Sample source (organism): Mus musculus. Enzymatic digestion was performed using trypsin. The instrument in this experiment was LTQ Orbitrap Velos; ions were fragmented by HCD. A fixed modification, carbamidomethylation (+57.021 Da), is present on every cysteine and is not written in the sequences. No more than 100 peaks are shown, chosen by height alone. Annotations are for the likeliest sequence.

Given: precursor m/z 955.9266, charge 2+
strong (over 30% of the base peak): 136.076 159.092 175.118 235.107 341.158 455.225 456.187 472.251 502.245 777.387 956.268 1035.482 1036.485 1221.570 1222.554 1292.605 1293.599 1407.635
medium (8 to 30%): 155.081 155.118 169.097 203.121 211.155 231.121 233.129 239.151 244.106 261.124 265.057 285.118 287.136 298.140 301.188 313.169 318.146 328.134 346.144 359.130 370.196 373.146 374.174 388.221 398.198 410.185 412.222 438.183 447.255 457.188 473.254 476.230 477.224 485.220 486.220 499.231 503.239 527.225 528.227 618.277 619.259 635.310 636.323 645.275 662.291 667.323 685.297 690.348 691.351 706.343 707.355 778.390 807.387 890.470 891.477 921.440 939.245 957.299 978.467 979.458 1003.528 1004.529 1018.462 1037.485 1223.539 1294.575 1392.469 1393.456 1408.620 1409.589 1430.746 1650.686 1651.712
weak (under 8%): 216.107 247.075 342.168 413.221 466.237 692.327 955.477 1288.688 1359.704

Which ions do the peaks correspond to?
{"136.076": "immonium Y", "159.092": "immonium W", "175.118": "y1", "233.129": "a2", "261.124": "b2", "287.136": "y2-NH3", "298.140": "internal PAE", "318.146": "b3", "341.158": "internal PGW", "455.225": "y4-NH3", "456.187": "internal PGWD", "457.188": "internal PGWD isotope", "472.251": "y4", "473.254": "y4 isotope", "527.225": "internal PGWDA", "528.227": "internal PGWDA isotope", "618.277": "y5-NH3", "619.259": "b5", "635.310": "y5", "706.343": "y6", "807.387": "y7", "921.440": "y8", "978.467": "y9", "1018.462": "y10-NH3", "1035.482": "y10", "1036.485": "y10 isotope", "1037.485": "y10 2nd isotope", "1221.570": "y11", "1292.605": "y12", "1293.599": "y12 isotope", "1407.635": "y13"}

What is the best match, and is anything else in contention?
1. YPGWDAWGGNTAYPAER 99%

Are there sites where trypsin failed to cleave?
Missed cleavages: none.

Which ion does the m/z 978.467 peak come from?
m/z 978.467 represents y9, namely the last 9 residues (GNTAYPAER), charge 1+.